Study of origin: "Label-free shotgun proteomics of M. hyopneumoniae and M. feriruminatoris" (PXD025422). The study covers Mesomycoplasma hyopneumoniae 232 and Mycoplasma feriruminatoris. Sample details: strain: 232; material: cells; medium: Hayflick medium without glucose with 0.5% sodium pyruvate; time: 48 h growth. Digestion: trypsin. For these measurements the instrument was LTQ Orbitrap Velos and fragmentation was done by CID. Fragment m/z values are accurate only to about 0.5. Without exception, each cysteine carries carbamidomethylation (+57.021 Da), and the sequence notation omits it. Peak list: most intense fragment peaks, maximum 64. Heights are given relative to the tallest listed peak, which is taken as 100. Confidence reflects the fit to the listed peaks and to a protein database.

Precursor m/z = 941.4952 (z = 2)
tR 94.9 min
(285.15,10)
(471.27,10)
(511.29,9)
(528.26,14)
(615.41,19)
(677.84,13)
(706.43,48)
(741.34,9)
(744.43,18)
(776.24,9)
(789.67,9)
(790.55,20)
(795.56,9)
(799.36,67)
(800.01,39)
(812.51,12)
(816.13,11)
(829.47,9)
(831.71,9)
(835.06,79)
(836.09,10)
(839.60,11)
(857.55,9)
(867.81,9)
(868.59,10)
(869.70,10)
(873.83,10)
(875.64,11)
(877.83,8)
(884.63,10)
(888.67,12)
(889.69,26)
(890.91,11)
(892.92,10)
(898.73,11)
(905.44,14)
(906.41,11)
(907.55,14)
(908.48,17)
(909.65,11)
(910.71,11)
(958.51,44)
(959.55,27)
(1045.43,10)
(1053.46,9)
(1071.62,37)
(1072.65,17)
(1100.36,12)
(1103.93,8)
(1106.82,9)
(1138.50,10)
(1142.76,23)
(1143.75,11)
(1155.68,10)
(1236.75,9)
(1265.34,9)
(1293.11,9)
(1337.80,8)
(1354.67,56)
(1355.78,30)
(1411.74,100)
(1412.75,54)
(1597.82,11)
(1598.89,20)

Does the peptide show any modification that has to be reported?
None to report.

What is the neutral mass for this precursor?
In daltons, 1880.976, from (m/z − 1.00728) × 2.

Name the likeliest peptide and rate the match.
NVAWGPDAITLEHFALK (prob. 99%)

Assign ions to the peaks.
- y13, 1411.74
- y15^2, 835.06
- y14^2, 799.36
- y12, 1354.67
- y13 isotope, 1412.75
- y13^2, 706.43
- y8, 958.51
- y9, 1071.62
- y12 isotope, 1355.78
- y8 isotope, 959.55
- y10, 1142.76
- y5, 615.41
- y6, 744.43
- y9 isotope, 1072.65
- b5, 528.26
- y12^2, 677.84
- y10 isotope, 1143.75
- y14, 1597.82
- y16^2, 884.63
- b3, 285.15
- b11, 1138.50
- b4, 471.27
- b16^2, 868.59
- y7, 857.55
- b5-NH3, 511.29

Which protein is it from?
PDxFFG protein (mhp165, Q601N7, Mesomycoplasma hyopneumoniae), residues 147 to 163.

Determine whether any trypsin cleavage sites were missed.
It has none.

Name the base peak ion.
m/z 1411.74 is y13: the last 13 residues (GPDAITLEHFALK), charge 1+.

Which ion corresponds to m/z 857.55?
For m/z 857.55, the assignment is y7: the last 7 residues (LEHFALK), charge 1+.